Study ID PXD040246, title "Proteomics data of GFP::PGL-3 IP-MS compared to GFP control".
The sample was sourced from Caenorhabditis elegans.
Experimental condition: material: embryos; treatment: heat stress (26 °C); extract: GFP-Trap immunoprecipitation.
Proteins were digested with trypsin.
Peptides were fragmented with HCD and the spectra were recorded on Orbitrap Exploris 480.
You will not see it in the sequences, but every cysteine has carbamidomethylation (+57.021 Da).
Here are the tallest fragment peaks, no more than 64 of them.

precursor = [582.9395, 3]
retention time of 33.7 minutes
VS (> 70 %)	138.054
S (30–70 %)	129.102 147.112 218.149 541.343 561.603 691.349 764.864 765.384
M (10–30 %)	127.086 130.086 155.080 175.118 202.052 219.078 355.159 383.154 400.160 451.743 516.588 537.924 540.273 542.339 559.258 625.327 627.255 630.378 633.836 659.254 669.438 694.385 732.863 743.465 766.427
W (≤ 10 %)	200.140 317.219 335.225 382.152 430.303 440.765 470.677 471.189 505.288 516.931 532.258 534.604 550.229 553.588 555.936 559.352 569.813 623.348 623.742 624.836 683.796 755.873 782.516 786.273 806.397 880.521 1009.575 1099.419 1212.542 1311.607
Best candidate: AM(+15.99)M(+15.99)DQEEHLAELVAK - confident
Formula: C72H119N19O27S2
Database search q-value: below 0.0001
From protein: HoloCentric chromosome binding Protein (hcp-1, O76447)
Location: 1103-1117
Organism: Caenorhabditis elegans
Annotated peaks: 129.10 -> y1-H2O, 130.09 -> y1-NH3, 147.11 -> y1, 155.08 -> b2-CH4SO, 200.14 -> y2-H2O, 218.15 -> y2, 219.08 -> b2, 317.22 -> y3, 430.30 -> y4, 440.77 -> y8++, 505.29 -> y9++, 541.34 -> y5-H2O, 559.26 -> y14+++, 559.35 -> y5, 561.60 -> p-CH4SO+++, 569.81 -> y10++, 624.84 -> y11-H2O++, 625.33 -> y11-NH3++, 630.38 -> y6, 633.84 -> y11++, 659.25 -> b11++, 691.35 -> y12++, 732.86 -> y13-CH4SO++, 743.47 -> y7, 755.87 -> y13-H2O++, 764.86 -> y13++, 880.52 -> y8, 1009.58 -> y9, 1099.42 -> b9-H2O